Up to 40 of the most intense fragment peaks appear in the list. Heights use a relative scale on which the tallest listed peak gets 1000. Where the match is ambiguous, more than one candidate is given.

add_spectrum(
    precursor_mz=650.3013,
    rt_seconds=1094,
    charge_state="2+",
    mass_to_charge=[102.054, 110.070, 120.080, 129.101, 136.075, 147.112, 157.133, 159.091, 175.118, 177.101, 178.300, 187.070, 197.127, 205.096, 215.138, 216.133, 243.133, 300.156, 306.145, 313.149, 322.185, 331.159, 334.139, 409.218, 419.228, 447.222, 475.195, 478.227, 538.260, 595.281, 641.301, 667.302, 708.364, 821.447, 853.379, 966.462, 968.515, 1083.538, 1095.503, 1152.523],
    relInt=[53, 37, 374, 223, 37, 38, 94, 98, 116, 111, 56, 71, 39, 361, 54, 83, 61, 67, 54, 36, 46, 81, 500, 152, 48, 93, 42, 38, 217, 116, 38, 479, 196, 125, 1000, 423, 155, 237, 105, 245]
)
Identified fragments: 175.118 -> y1 +R, 322.185 -> y2 +F, 409.218 -> y3 +S, 538.260 -> y4 +E, 667.302 -> y5 +E, 853.379 -> y6 +W, 966.462 -> y7 +L, 1095.503 -> y8 +E, 1152.523 -> y9 +G, 205.096 -> b2 +FG, 334.139 -> b3 +E, 447.222 -> b4 +L, 177.101 -> a2, 306.145 -> a3, 419.228 -> a4, 641.301 -> precursor-H2O++, 187.070 -> internal GE, 215.138 -> internal EL-CO, 243.133 -> internal EL, 300.156 -> internal GEL, 102.054 -> imm. E, 120.080 -> imm. F, 159.091 -> imm. W
Hits:
1) FGELWEESFR - 99%
Modified residues: none; Formula: C61H82N14O18; Monoisotopic mass: 1298.5932 Da; Matched intensity: 74%; Cleavages seen: 9 of 9; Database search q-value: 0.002; Neutral mass: 1298.588 Da; Residues whose order the peaks leave open: none

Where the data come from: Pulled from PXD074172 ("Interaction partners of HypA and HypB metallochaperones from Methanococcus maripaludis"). Origin (species): Methanococcus maripaludis. Strep-tagged bait proteins purified on Strep-Tactin resin; bait-containing fractions combined and processed (some as gel bands); LC-MS/MS on Orbitrap Fusion Lumos. Recorded for this sample: material: Strep-Tactin affinity-purified protein complexes. Peptides were generated by digestion with trypsin. Acquisition was done on Orbitrap Fusion Lumos.